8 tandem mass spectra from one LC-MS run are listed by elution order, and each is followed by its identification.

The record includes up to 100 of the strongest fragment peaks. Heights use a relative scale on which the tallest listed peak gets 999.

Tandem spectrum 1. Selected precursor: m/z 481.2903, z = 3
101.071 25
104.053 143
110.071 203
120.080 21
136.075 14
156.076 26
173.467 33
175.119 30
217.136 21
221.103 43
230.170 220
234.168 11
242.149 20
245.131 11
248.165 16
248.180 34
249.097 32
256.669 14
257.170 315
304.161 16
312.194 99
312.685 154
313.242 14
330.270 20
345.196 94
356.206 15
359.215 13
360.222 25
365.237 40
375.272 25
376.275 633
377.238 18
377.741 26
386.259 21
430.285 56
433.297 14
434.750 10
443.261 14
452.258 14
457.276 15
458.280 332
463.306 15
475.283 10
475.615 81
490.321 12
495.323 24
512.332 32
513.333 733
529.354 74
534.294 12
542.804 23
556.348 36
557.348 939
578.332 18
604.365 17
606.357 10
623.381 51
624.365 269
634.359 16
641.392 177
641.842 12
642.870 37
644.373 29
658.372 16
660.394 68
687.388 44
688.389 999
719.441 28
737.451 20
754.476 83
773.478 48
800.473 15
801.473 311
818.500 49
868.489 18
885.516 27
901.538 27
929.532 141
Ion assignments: {"y1+ +K[TMT6plex]": 376.275, "y2+ +H": 513.333, "y2++": 257.170, "y3+ +Q": 641.392, "y4+ +L": 754.476, "y4++": 377.741, "y5+ +M": 885.516, "y5++": 443.261, "b1+ +[TMT6plex]-D": 345.196, "b2+ +L": 458.280, "b3+ +V": 557.348, "b4+ +M": 688.389, "b5+ +L": 801.473, "b6+ +Q": 929.532, "y2-H2O+": 495.323, "y3-H2O+": 623.381, "y3-NH3+": 624.365, "y3-NH3++": 312.685, "y4-NH3+": 737.451, "y5-NH3+": 868.489, "y5-NH3++": 434.750, "a2+": 430.285, "a3+": 529.354, "a4+": 660.394, "a5+": 773.478, "a6+": 901.538, "precursor-H2O+++": 475.283, "precursor-NH3+++": 475.615, "ML-CO internal": 217.136, "LQ internal": 242.149, "ML internal": 245.131, "immonium Q": 101.071, "immonium M": 104.053, "immonium H": 110.071, "whole tag": 230.170}
Best hit: [TMT6plex]-DLVMLQHK[TMT6plex]
Assignment confidence: 0.99
Mods: a TMT 6/10/11-plex tag on the N-terminus and a TMT 6/10/11-plex tag on K8
Order not fixed by the main ion series: none

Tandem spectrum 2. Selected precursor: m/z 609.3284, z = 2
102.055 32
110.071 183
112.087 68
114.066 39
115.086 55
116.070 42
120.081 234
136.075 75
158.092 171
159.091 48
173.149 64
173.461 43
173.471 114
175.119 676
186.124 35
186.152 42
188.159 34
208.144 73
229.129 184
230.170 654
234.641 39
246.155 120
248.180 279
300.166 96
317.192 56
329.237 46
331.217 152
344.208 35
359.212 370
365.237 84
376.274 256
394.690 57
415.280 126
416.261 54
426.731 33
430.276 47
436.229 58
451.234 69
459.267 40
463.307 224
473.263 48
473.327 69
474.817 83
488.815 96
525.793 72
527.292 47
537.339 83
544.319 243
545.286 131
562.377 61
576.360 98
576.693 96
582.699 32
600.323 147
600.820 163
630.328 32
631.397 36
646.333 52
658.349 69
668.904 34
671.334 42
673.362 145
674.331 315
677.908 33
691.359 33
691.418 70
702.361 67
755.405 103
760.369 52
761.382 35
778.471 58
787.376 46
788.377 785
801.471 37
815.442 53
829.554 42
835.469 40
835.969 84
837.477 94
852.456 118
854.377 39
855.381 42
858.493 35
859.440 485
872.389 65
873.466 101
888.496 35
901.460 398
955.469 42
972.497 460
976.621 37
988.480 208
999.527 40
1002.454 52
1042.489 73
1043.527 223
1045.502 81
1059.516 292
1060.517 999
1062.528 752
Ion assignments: {"y1+ +R": 175.119, "y2+ +A": 246.155, "y3+ +A": 317.192, "y4+ +L": 430.276, "y5+ +N": 544.319, "y6+ +E": 673.362, "y7+ +W": 859.440, "b1+ +[TMT6plex]-E": 359.212, "b2+ +W": 545.286, "b3+ +E": 674.331, "b4+ +N": 788.377, "b5+ +L": 901.460, "b6+ +A": 972.497, "b7+ +A": 1043.527, "y1-NH3+": 158.092, "y2-NH3+": 229.129, "y3-NH3+": 300.166, "y5-NH3+": 527.292, "b6-NH3+": 955.469, "a1+": 331.217, "a3+": 646.333, "a5+": 873.466, "precursor-H2O++": 600.323, "immonium E": 102.055, "immonium R-NH3": 112.087, "immonium W": 159.091, "whole tag": 230.170, "precursor-H2O++ 13C": 600.820}
Best hit: [TMT6plex]-EWENLAAR
Assignment confidence: 0.99
Mods: a TMT 6/10/11-plex tag on the N-terminus
Order not fixed by the main ion series: none
Probable co-eluting peptide: [TMT6plex]-K[TMT6plex]IEFPPPSVEAR (3+, m/z 610.03): y6+ 658.349, y7+ 755.405, b3+ 829.554, y8+ 852.456, b4+ 976.621, y9+ 999.527

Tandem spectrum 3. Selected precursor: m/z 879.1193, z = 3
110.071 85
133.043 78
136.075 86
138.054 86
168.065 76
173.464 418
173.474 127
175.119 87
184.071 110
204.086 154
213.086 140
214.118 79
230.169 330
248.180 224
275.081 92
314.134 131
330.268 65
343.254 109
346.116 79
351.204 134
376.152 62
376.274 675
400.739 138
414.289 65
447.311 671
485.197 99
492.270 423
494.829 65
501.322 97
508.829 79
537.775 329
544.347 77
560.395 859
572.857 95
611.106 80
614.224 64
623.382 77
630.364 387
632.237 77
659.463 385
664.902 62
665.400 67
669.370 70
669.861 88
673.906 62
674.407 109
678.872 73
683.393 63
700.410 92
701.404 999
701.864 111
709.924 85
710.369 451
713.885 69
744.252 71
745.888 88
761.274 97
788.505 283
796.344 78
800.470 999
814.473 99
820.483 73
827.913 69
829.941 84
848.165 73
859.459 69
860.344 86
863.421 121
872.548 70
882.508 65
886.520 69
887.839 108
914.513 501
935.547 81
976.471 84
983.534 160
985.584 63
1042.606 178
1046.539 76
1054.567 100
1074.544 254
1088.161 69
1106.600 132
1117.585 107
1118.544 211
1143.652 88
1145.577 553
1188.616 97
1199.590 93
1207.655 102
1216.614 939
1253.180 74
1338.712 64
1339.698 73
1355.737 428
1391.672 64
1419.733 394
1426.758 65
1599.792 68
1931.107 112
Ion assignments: {"y1+ +K[TMT6plex]": 376.274, "y2+ +A": 447.311, "y3+ +L": 560.395, "y4+ +V": 659.463, "y5+ +E": 788.505, "y6+ +M[Oxidation]": 935.547, "y8+ +GN": 1106.600, "y9+ +T": 1207.655, "y11+ +PD": 1419.733, "y11++": 710.369, "y12++ +A": 745.888, "b1+ +[TMT6plex]-I": 343.254, "b2+ +A": 414.289, "b3+ +S": 501.322, "b4+ +E": 630.364, "b5+ +A": 701.404, "b6+ +V": 800.470, "b7+ +N": 914.513, "b8+ +C[Carbamidomethyl]": 1074.544, "b9+ +A": 1145.577, "b10+ +A": 1216.614, "y7-CH4SO+": 985.584, "y8-CH4SO+": 1042.606, "y9-CH4SO+": 1143.652, "y11-CH4SO+": 1355.737, "y12-CH4SO++": 713.885, "b5-H2O+": 683.393, "b10-NH3+": 1199.590, "a7+": 886.520, "a9+": 1117.585, "a10+": 1188.616, "PD internal": 213.086, "VN internal": 214.118, "NC[Carbamidomethyl] internal": 275.081, "PDT internal": 314.134, "NC[Carbamidomethyl]A internal": 346.116, "M[Oxidation]EV internal": 376.152, "PDTGN internal": 485.197, "PDTGNM[Oxidation] internal": 632.237, "immonium C(cam)": 133.043, "whole tag": 230.169}
Best hit: [TMT6plex]-IASEAVNC[Carbamidomethyl]AAPDTGNM[Oxidation]EVLAK[TMT6plex]
Assignment confidence: 0.99
Mods: a TMT 6/10/11-plex tag on the N-terminus, carbamidomethylation on C8, oxidation on M16 and a TMT 6/10/11-plex tag on K21
Order not fixed by the main ion series: P11-D12, G14-N15

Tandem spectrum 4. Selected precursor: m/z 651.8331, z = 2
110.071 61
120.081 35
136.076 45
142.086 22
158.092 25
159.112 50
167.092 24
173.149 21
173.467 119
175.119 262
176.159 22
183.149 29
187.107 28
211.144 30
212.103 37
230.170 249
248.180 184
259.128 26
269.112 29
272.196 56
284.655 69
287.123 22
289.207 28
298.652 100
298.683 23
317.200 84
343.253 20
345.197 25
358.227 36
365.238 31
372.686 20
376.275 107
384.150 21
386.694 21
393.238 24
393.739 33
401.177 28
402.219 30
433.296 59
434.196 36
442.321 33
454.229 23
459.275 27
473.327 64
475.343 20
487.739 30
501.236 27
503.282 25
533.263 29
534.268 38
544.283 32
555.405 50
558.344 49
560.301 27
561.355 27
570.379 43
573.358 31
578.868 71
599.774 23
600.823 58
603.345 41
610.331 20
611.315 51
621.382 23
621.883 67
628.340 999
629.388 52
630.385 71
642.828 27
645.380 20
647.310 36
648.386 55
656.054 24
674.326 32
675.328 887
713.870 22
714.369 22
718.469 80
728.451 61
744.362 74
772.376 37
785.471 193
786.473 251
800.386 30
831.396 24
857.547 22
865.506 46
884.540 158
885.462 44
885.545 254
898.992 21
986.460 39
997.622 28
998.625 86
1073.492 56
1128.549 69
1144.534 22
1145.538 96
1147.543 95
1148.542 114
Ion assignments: {"y1+ +R": 175.119, "y5+": 628.340, "y7+ +GD": 800.386, "y8+ +W": 986.460, "b1+ +[TMT6plex]-S": 317.200, "b2+ +W": 503.282, "b3+ +G": 560.301, "b4+ +D": 675.328, "b5+ +P": 772.376, "b6+ +L": 885.462, "b8+ +QD": 1128.549, "y1-NH3+": 158.092, "y3-NH3+": 401.177, "y5-H2O+": 610.331, "y5-NH3+": 611.315, "a1+": 289.207, "precursor-H2O++": 642.828, "DPLQ internal": 454.229, "whole tag": 230.170}
Best hit: [TMT6plex]-SWGDPLQDR
Assignment confidence: 0.99
Mods: a TMT 6/10/11-plex tag on the N-terminus
Order not fixed by the main ion series: Q7-D8

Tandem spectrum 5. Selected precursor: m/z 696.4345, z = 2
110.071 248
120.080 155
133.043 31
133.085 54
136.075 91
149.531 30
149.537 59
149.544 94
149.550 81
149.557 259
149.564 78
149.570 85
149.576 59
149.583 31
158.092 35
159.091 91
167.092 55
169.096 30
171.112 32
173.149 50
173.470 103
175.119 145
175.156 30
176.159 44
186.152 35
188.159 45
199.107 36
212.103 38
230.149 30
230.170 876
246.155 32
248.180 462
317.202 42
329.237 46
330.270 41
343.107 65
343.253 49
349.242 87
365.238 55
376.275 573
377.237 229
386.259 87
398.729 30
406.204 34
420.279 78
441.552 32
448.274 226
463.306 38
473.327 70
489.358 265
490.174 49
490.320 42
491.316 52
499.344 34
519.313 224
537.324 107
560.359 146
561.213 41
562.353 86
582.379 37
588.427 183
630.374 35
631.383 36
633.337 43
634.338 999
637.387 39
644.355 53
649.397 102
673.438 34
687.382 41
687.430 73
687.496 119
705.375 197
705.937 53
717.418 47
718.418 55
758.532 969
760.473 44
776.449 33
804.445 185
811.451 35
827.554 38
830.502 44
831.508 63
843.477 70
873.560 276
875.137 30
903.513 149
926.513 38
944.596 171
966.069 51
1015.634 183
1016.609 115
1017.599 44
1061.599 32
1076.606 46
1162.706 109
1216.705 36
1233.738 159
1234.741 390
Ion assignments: {"y1+ +K[TMT6plex]": 376.275, "y2+ +L": 489.358, "y3+ +V": 588.427, "y4+ +V": 687.496, "y5+ +A": 758.532, "y6+ +D": 873.560, "y7+ +A": 944.596, "y8+ +A": 1015.634, "b1+ +[TMT6plex]-F": 377.237, "b2+ +A": 448.274, "b3+ +A": 519.313, "b4+ +D": 634.338, "b5+ +A": 705.375, "b6+ +V": 804.445, "b7+ +V": 903.513, "a1+": 349.242, "a2+": 420.279, "a3+": 491.316, "a6+": 776.449, "precursor-H2O++": 687.430, "AV internal": 171.112, "immonium F": 120.080, "whole tag": 230.170}
Best hit: [TMT6plex]-FAADAVVLK[TMT6plex]
Assignment confidence: 0.99
Mods: a TMT 6/10/11-plex tag on the N-terminus and a TMT 6/10/11-plex tag on K9
Order not fixed by the main ion series: none
Probable co-eluting peptide: [TMT6plex]-VGLMSIPSK[TMT6plex] (2+, m/z 695.43): b2+ 386.259, y2+ 463.306, b3+ 499.344, y3+ 560.359, b5+ 717.418, y5+ 760.473, b6+ 830.502

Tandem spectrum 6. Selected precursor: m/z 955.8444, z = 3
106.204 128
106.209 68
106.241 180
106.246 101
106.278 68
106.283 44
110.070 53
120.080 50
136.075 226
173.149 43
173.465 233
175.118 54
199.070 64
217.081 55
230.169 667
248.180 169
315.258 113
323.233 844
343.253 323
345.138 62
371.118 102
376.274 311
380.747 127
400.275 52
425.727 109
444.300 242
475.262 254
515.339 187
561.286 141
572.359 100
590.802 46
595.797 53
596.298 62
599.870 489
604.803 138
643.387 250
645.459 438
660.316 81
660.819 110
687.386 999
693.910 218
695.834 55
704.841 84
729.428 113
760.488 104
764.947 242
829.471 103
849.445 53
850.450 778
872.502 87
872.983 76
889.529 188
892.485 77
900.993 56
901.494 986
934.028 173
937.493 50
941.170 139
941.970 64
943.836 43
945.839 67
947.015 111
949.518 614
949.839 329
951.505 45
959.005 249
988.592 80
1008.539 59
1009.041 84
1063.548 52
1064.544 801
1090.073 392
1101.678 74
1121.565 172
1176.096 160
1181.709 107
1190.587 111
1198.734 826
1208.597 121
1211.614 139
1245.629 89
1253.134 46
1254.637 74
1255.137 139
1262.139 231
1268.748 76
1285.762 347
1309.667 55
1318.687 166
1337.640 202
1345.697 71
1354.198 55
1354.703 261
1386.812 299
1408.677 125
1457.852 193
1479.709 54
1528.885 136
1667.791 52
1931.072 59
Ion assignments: {"y1+ +K[TMT6plex]": 376.274, "y3+ +LR": 645.459, "y3++": 323.233, "y4+ +D": 760.488, "y4++": 380.747, "y5+ +E": 889.529, "y6+ +V": 988.592, "y7+ +L": 1101.678, "y8+ +P": 1198.734, "y8++": 599.870, "y9+ +S": 1285.762, "y9++": 643.387, "y10+ +T": 1386.812, "y10++": 693.910, "y11+ +A": 1457.852, "y11++": 729.428, "y12+ +A": 1528.885, "y12++": 764.947, "y13++ +E": 829.471, "y14++ +S": 872.983, "y15++ +G": 901.494, "y16++ +D": 959.005, "y17++ +V": 1008.539, "y18++ +Y": 1090.073, "y20++ +GD": 1176.096, "y21++ +A": 1211.614, "y22++ +T": 1262.139, "b1+ +[TMT6plex]-L": 343.253, "b2+ +T": 444.300, "b3+ +A": 515.339, "b4+ +G": 572.359, "b5+ +D": 687.386, "b6+ +Y": 850.450, "b7+ +V": 949.518, "b8+ +D": 1064.544, "b9+ +G": 1121.565, "b10+ +S": 1208.597, "b11+ +E": 1337.640, "b12+ +A": 1408.677, "b13+ +A": 1479.709, "b15+ +TS": 1667.791, "b22++": 1245.629, "y5-NH3+": 872.502, "y8-NH3+": 1181.709, "y9-NH3+": 1268.748, "y15-H2O++": 892.485, "y22-H2O++": 1253.134, "b10-H2O+": 1190.587, "a1+": 315.258, "precursor-H2O+++": 949.839, "SE-H2O internal": 199.070, "SE internal": 217.081, "TAGD internal": 345.138, "immonium Y": 136.075, "whole tag": 230.169, "y17++ 13C": 1009.041}
Best hit: [TMT6plex]-LTAGDYVDGSEAATSPLVEDLRK[TMT6plex]
Assignment confidence: 0.99
Mods: a TMT 6/10/11-plex tag on the N-terminus and a TMT 6/10/11-plex tag on K23
Order not fixed by the main ion series: L21-R22

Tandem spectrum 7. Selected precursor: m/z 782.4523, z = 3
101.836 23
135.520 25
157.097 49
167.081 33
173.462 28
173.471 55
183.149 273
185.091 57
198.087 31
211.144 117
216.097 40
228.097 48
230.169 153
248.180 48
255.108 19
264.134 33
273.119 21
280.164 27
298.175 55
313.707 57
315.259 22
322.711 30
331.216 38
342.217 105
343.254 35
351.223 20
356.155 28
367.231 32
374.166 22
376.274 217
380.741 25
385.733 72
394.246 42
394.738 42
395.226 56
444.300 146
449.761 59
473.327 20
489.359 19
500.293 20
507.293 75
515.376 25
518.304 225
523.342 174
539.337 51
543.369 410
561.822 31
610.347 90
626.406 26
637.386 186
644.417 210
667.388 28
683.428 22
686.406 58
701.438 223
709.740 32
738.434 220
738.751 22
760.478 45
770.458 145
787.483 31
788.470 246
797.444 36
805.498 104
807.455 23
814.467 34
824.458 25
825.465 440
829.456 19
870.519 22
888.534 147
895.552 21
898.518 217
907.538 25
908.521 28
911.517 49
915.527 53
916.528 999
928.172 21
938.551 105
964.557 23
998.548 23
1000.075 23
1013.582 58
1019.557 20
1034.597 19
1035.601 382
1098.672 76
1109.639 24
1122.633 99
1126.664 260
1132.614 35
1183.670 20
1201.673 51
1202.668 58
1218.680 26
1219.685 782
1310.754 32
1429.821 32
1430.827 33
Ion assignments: {"y1+ +K[TMT6plex]": 376.274, "y2+ +F": 523.342, "y3+ +N": 637.386, "y4+ +T": 738.434, "y5+ +S": 825.465, "y6+ +L": 938.551, "y7+ +P": 1035.601, "y7++": 518.304, "y8+ +S": 1122.633, "y8++": 561.822, "y9+ +P": 1219.685, "y9++": 610.347, "y11+ +PL": 1429.821, "b1+ +[TMT6plex]-T": 331.216, "b2+ +L": 444.300, "b3+ +V": 543.369, "b4+ +T": 644.417, "b5+ +G": 701.438, "b6+ +S": 788.470, "b7+ +Q": 916.528, "b8+ +P": 1013.582, "b9+ +L": 1126.664, "b11+ +PS": 1310.754, "y5-H2O+": 807.455, "y9-H2O+": 1201.673, "y9-NH3+": 1202.668, "b4-H2O+": 626.406, "b5-H2O+": 683.428, "b6-H2O+": 770.458, "b7-H2O+": 898.518, "b9-NH3+": 1109.639, "a3+": 515.376, "a6+": 760.478, "a7+": 888.534, "a9+": 1098.672, "PS-CO internal": 157.097, "PS-H2O internal": 167.081, "PL-CO internal": 183.149, "PS internal": 185.091, "SQ-H2O internal": 198.087, "PL internal": 211.144, "SQ internal": 216.097, "GSQ-H2O internal": 255.108, "GSQ internal": 273.119, "LPS-H2O internal": 280.164, "LPS internal": 298.175, "TGSQ internal": 374.166, "PLPS internal": 395.226, "whole tag": 230.169, "y11+ 13C": 1430.827}
Best hit: [TMT6plex]-TLVTGSQPLPSPLSTNFK[TMT6plex]
Assignment confidence: 0.99
Mods: a TMT 6/10/11-plex tag on the N-terminus and a TMT 6/10/11-plex tag on K18
Order not fixed by the main ion series: none

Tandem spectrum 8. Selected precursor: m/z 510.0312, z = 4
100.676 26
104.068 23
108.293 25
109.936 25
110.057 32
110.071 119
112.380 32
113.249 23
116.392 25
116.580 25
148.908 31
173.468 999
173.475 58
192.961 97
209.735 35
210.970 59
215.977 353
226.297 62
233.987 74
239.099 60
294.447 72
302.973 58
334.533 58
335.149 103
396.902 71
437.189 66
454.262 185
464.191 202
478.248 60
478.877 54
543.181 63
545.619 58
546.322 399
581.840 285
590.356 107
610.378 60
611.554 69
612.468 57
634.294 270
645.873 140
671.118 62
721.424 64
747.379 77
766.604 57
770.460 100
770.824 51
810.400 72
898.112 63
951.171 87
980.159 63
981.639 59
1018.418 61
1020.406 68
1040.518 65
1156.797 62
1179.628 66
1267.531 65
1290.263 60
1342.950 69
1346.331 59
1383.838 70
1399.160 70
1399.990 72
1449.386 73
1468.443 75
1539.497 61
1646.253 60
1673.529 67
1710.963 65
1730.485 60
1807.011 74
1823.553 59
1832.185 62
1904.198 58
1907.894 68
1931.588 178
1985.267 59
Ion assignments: {"y2+ +C[Carbamidomethyl]R": 335.149, "y3+ +E": 464.191, "y5+ +GL": 634.294, "y6+ +L": 747.379, "b6+": 770.460, "b7++ +H": 454.262, "b9++ +LA": 546.322, "b10++ +A": 581.840, "b11++ +Q": 645.873, "immonium H": 110.071}
Best hit: [TMT6plex]-ALVEGAHLAAQLGLEC[Carbamidomethyl]R
Assignment confidence: 0.99
Mods: a TMT 6/10/11-plex tag on the N-terminus and carbamidomethylation on C16
Order not fixed by the main ion series: A1-A6, L8-A9, G13-L14, C16-R17

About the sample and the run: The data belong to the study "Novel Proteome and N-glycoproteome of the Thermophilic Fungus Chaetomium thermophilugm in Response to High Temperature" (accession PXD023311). Species sampled: Thermochaetoides thermophila. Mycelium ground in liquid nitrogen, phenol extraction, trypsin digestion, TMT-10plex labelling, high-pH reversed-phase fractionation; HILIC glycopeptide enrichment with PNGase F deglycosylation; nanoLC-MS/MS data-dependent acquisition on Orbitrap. Conditions of this sample: strain: CGMCC 3.17990; material: mycelium; medium: CCM medium; time: 3 days growth; temperature: 30, 50 and 55 °C mixed in one TMT set; fraction: 12. The peptides result from digestion with trypsin. The spectra come from Q Exactive Plus, and fragmentation was by HCD.